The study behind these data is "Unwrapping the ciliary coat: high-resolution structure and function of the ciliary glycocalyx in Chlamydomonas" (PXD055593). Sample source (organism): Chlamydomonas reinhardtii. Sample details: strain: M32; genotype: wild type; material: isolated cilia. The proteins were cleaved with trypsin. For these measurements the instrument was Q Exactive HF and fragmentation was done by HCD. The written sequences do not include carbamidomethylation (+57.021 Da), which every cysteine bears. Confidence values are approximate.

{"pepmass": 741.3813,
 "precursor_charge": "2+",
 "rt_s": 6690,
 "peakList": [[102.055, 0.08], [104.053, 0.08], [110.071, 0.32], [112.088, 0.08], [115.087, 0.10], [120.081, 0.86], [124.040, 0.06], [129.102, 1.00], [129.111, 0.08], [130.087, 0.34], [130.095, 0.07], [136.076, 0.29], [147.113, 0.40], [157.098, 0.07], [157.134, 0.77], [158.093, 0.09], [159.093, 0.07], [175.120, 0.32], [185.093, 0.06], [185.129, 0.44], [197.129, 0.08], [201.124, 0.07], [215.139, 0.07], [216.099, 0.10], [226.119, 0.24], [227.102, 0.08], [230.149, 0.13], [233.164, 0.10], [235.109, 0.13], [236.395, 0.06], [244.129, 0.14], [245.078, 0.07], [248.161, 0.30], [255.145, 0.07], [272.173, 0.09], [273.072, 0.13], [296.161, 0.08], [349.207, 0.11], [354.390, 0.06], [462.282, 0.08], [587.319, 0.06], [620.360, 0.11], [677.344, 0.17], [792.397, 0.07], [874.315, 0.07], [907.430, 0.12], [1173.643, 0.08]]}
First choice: ALFDKDGDGTITTK, firm
Modified residues: none
Backbone bonds with an ion: 7 of 13
From protein: Calmodulin (P04352)
Residues: 21-34
Organism: Chlamydomonas reinhardtii
Assigned peaks:
y1 147.113
y2 248.161
y3 349.207
y6 620.360
y8 792.397
y9 907.430
b2 185.129
y1-H2O 129.102
y1-NH3 130.087
y2-H2O 230.149
a2 157.134
internal TI-H2O 197.129
internal TI 215.139
internal DK 244.129
Imm-F 120.081